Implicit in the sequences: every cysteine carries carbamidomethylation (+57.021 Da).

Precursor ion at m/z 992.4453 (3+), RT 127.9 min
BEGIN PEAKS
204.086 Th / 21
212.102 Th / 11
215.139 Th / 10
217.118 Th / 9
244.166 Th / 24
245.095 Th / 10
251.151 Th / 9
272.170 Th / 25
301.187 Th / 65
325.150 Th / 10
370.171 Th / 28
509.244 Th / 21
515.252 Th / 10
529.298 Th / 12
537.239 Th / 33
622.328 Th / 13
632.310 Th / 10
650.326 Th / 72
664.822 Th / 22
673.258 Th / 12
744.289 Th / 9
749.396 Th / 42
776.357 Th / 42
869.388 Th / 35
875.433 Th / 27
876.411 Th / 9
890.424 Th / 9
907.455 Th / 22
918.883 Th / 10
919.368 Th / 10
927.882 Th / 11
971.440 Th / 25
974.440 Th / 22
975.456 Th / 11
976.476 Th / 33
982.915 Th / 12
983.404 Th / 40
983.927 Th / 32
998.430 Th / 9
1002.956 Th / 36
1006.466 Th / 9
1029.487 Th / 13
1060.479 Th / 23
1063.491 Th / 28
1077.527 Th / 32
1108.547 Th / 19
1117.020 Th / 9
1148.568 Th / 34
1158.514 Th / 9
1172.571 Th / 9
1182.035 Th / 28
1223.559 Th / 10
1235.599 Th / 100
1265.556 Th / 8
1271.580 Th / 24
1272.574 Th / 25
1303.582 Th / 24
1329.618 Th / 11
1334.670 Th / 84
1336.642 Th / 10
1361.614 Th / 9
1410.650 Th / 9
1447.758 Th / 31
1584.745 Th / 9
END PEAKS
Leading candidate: APSNPM[+15.9949]ELDGFDLEDALDDRNDLDGPK
How sure: very likely
Modified residues: oxidation on M6; Theoretical neutral mass: 2974.3138 Da; Precursor mass error: +0.1 ppm; Measured neutral mass: 2974.314 Da; Stretches of unproven order: A1-N4, P5-E7, F11-D15, A16-D18, D19-D22, L23-D24, P26-K27
Annotated peaks: y2 (244.166); y3 (301.187); y5 (529.298); y9 (1029.487); y9 2+ (515.252); y12 2+ (664.822); y17 2+ (974.440); y18 2+ (1002.956); y19 2+ (1060.479); y20 2+ (1117.020); y23 2+ (1303.582); b4 (370.171); y23-CH4SO 2+ (1271.580)

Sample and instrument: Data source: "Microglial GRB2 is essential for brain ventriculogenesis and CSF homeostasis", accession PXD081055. Derived from Mus musculus. Experimental condition: material: whole brain; genotype: microglia-specific Grb2 knockout (Cx3cr1-Cre Grb2 fl/fl); health: hydrocephalus. The peptides come from proteins digested with trypsin. Fragmentation by HCD; spectra measured on Q Exactive Plus.